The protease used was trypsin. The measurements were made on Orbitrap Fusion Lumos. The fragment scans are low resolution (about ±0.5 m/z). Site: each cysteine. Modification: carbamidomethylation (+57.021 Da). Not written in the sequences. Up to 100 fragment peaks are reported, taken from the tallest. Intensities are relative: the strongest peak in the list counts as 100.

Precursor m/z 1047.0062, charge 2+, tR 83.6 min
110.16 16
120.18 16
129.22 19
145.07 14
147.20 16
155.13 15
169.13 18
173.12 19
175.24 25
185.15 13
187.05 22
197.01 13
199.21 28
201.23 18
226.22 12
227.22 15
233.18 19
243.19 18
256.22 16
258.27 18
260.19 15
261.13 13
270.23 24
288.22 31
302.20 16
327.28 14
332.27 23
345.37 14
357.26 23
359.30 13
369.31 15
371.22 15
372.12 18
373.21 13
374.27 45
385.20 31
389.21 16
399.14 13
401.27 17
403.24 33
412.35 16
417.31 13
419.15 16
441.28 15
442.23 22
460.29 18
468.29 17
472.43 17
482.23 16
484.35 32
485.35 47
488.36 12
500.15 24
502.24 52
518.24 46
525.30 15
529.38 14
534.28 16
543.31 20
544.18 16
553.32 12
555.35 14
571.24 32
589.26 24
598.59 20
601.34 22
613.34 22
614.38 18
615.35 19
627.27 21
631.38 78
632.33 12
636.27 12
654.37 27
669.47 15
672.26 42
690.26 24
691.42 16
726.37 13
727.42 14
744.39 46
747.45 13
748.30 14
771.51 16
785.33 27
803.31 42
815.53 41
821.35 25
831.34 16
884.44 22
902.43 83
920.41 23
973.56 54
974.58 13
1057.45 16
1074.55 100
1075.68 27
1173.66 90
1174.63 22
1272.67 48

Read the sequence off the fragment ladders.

A neutral mass of 2091.998 Da follows from the precursor at m/z 1047.0062 with charge 2+.

Take water plus a proton (19.018) as the start and read the y series from the C-terminus:
y1 147.20: +128.18 = K/Q
y3 374.27: +227.07 = possibly A + R, or K/Q + V, or L/I + N
y4 502.24: +127.97 = K/Q
y5 631.38: +129.14 = E
y6 744.39: +113.01 = L/I
y7 815.53: +71.14 = A
y8 902.43: +86.90 = S
y9 973.56: +71.13 = A
y10 1074.55: +100.99 = T
y11 1173.66: +99.11 = V
y12 1272.67: +99.01 = V
Difference between MH+ and the last y ion: 820.34 = an unread stretch

b series | from N-terminus | start H+ (1.007):
b2 173.12: +172.11 = possibly A + T, or D + G
b3 288.22: +115.10 = D
b4 403.24: +115.02 = D
b5 460.29: +57.05 = G
b6 589.26: +128.97 = E
b7 690.26: +101.00 = T
b8 821.35: +131.09 = M
b9 920.41: +99.06 = V

Together the steps give [172.11 Da]DDGETMVVTASALE(K/Q)[227.07 Da](K/Q), with each open stretch written as its mass. Any L could be I.

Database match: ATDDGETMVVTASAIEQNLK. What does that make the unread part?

AT accounts for the 172.11 gap (calc. 172.085).
NL accounts for the 227.07 gap (calc. 227.127).
The whole peptide comes to 2091.999 Da, against 2091.998 measured.

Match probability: 0.99
Annotated peaks: 1074.55 is y10 | 1173.66 is y11 | 902.43 is y8 | 631.38 is y5 | 973.56 is y9 | 502.24 is y4 | 1272.67 is y12 | 744.39 is y6 | 374.27 is y3 | 672.26 is b7-H2O | 803.31 is b8-H2O | 815.53 is y7 | 403.24 is b4 | 571.24 is b6-H2O | 484.35 is y4-H2O | 385.20 is b4-H2O | 288.22 is b3 | 1075.68 is y10 isotope | 821.35 is b8 | 270.23 is b3-H2O | 690.26 is b7 | 589.26 is b6 | 920.41 is b9 | 357.26 is y3-NH3 | 442.23 is b5-H2O | 613.34 is y5-H2O | 1174.63 is y11 isotope | 173.12 is b2 | 129.22 is y1-H2O | 460.29 is b5 | 147.20 is y1 | 260.19 is y2 or a3 | 155.13 is b2-H2O | 727.42 is y6-NH3 | 145.07 is a2 | 974.58 is y9 isotope | 632.33 is y5 isotope